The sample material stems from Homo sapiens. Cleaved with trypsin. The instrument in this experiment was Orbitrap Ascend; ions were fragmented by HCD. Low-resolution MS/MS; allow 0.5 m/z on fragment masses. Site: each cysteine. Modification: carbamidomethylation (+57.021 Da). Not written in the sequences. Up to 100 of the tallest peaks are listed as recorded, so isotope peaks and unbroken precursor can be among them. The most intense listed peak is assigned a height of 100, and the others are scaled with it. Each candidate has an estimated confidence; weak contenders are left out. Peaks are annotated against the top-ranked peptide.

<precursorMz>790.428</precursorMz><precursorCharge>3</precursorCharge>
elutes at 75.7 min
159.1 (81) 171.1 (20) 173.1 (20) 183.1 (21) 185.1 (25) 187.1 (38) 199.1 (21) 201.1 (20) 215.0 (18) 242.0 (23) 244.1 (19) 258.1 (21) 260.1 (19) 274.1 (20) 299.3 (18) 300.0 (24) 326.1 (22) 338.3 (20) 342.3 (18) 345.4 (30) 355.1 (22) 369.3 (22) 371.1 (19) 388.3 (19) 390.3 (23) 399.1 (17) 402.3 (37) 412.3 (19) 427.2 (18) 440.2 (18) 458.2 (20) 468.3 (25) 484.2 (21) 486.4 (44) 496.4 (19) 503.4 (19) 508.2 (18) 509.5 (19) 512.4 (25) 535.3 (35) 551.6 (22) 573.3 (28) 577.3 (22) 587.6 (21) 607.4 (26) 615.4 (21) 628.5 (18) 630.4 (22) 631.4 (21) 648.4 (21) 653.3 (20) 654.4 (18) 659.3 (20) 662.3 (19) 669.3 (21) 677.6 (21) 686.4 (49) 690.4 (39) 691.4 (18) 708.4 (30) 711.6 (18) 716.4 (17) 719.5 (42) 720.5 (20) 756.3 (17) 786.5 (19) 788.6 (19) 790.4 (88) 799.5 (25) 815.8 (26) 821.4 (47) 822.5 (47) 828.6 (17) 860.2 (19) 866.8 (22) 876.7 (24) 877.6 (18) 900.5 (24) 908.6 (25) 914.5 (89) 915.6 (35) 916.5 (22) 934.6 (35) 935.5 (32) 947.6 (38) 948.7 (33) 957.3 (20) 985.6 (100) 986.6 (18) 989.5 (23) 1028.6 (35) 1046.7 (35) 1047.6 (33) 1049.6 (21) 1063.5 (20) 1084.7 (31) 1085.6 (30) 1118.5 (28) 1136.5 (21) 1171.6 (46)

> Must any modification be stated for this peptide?
Yes, a heavy SILAC label on K2 and a heavy SILAC label on K22.

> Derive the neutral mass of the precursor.
2368.262 Da, which is the difference m/z − 1.00728 multiplied by 3.

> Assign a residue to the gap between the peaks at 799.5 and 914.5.
They sit 115.0 apart, and that matches aspartate (D) (residue mass 115.0).

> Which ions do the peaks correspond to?
- y4+, 486.4
- y5+ +E, 615.4
- y6+ +A, 686.4
- y7+ +L, 799.5
- y8+ +D, 914.5
- y9+ +A, 985.6
- y10+ +V, 1084.7
- y11+ +S, 1171.6
- b9+, 1028.6
- y4-H2O+, 468.3
- a6+, 630.4
- immonium W, 159.1
- y9+ 13C, 986.6

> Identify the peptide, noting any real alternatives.
LK[Label:13C(6)15N(2)]GYTSWAIGLSVADLAESIMK[Label:13C(6)15N(2)] (99%)